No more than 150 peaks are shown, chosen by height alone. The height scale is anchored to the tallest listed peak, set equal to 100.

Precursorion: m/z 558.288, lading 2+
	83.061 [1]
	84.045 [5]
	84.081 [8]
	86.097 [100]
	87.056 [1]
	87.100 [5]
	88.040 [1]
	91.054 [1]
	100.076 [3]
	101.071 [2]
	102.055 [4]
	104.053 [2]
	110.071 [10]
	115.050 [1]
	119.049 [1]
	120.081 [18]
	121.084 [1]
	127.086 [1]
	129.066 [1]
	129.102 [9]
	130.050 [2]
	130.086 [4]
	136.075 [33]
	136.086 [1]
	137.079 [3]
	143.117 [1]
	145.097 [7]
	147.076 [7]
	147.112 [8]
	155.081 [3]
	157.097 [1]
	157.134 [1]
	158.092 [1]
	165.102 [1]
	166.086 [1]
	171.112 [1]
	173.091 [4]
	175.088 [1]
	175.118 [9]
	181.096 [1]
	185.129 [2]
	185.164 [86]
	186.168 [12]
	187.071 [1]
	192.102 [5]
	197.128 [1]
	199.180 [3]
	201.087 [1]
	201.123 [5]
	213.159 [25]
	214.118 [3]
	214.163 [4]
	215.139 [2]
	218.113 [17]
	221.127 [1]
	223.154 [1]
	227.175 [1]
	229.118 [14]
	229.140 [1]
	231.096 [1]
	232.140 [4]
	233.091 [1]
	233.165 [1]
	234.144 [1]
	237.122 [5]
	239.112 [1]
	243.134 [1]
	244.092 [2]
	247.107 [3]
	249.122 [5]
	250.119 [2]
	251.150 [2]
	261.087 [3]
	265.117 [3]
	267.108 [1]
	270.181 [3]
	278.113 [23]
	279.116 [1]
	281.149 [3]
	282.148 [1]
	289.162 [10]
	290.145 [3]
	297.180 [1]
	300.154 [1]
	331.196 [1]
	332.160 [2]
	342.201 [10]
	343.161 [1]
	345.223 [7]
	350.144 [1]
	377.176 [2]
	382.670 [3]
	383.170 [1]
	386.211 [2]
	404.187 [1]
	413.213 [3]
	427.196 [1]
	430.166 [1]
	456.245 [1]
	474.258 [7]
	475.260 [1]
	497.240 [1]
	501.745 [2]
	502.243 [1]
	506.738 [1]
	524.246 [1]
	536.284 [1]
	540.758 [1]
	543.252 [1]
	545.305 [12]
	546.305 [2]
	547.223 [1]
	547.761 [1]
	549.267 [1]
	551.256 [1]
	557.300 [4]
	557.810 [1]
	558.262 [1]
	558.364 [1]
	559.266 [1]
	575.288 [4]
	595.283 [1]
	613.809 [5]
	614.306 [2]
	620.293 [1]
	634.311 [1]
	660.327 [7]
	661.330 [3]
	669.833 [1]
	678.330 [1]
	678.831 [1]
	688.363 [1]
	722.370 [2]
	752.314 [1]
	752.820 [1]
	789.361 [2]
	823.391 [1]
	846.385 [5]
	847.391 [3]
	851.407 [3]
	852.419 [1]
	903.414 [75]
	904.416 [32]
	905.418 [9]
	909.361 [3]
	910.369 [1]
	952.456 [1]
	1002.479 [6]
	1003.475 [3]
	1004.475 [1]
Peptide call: IVGGEDAELGR - firm
Elemental formula: C46H78N14O18 | Explained intensity: 58% | Bond coverage: 9 of 10 | Protein match: Testisin (PRSS21, Q9Y6M0) | Order not shown by the fragments: A7-E8
Annotated peaks:
ion	m/z
y1	175.12
y2	232.14
y3	345.22
y5	545.31
y6	660.33
y7	789.36
y8	846.39
y9	903.41
y10	1002.48
y10++	501.75
b2	213.16
b3	270.18
b5	456.25
y1-NH3	158.09
a2	185.16
int GG-CO	87.06
int GG	115.05
int VG-CO	129.10
int LG-CO	143.12
int VG	157.10
int LG	171.11
int AE-CO	173.09
int GE	187.07
int AE	201.09
int VGG	214.12
int EL-CO	215.14
int EL	243.13
int GGE	244.09
int ELG	300.15
int VGGE	343.16
imm. E-H2O	84.05
imm. L/I	86.10
imm. D	88.04
imm. E	102.06
imm. L/I isotope	87.10
a2 isotope	186.17
b2 isotope	214.16
y10++ isotope	502.24
y5 isotope	546.31
y6 isotope	661.33
y8 isotope	847.39
y9 isotope	904.42
y9 2nd isotope	905.42
y10 isotope	1003.48
y10 2nd isotope	1004.48

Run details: The sample material stems from Homo sapiens. Method development for a DNA pull-down combined with on-bead digestion and dimethyl labeling or label-free LC-MS/MS quantification to identify transcription factors binding specific DNA motifs. Pull-down conditions (digestion, detergent, extract and DNA amounts) are optimised with an SP1 motif, then applied to GATA1, RUNX1 and SP1 motifs in K562 cells, primary foreskin fibroblasts and PBMCs, alongside deep nuclear proteomes of K562 and PBMCs. Conditions of this sample: strain: K562; treatment: none (nuclear proteome); extract: nuclear extract, FASP digest; method: label-free, SAX fractionation; fraction: SAX pH 6. The peptides result from digestion with trypsin. Peptide fragmentation: HCD.